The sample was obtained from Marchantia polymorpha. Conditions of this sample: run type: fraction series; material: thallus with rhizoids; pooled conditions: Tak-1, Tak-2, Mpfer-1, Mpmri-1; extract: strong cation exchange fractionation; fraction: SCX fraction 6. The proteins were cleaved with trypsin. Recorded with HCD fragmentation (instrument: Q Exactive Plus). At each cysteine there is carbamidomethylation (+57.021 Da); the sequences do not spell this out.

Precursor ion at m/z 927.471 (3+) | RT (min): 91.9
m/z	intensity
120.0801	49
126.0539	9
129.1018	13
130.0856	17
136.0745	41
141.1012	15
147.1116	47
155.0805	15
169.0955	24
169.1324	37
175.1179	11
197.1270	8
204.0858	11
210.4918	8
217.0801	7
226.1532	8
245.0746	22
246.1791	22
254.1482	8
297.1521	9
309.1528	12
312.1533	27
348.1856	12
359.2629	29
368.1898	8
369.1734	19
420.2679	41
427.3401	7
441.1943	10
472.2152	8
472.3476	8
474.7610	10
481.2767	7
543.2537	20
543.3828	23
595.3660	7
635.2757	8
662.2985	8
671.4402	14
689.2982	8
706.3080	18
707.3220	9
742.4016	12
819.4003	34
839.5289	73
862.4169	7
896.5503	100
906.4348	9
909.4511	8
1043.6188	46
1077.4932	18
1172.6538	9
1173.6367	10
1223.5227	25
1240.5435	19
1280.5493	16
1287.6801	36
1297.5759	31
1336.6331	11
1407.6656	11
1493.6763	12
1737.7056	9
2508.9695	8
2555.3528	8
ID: APPNYYLSGNYGPVDEFGPAQAILVK (prob. 0.99)
Modified residues: none
Elemental formula: C130H190N30O38
Share of listed intensity explained: 85%
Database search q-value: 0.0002
Neutral mass: 2779.391 Da
What each peak is:
| m/z | ion |
|---|---|
| 120.0801 | imm F |
| 129.1018 | y1-H2O |
| 130.0856 | y1-NH3 |
| 136.0745 | imm Y |
| 141.1012 | a2 |
| 147.1116 | y1 |
| 155.0805 | int. GP |
| 169.0955 | b2 |
| 169.1324 | int. PV-CO |
| 197.1270 | int. PV |
| 217.0801 | int. DE-CO |
| 245.0746 | int. DE |
| 246.1791 | y2 |
| 254.1482 | int. GPV |
| 297.1521 | int. PAQ |
| 309.1528 | int. PPN |
| 312.1533 | int. PVD |
| 359.2629 | y3 |
| 368.1898 | int. PAQA |
| 369.1734 | int. GPVD |
| 420.2679 | y8++ |
| 441.1943 | int. PVDE |
| 472.2152 | int. PPNY |
| 472.3476 | y4 |
| 481.2767 | int. PAQAI |
| 543.2537 | b5 |
| 543.3828 | y5 |
| 635.2757 | int. PPNYY |
| 671.4402 | y6 |
| 706.3080 | b6 |
| 742.4016 | y14++ |
| 819.4003 | b7 |
| 839.5289 | y8 |
| 896.5503 | y9 |
| 906.4348 | b8 |
| 1043.6188 | y10 |
| 1077.4932 | b10 |
| 1172.6538 | y11 |
| 1223.5227 | b11-NH3 |
| 1240.5435 | b11 |
| 1280.5493 | b12-NH3 |
| 1287.6801 | y12 |
| 1297.5759 | b12 |
| 1493.6763 | b14 |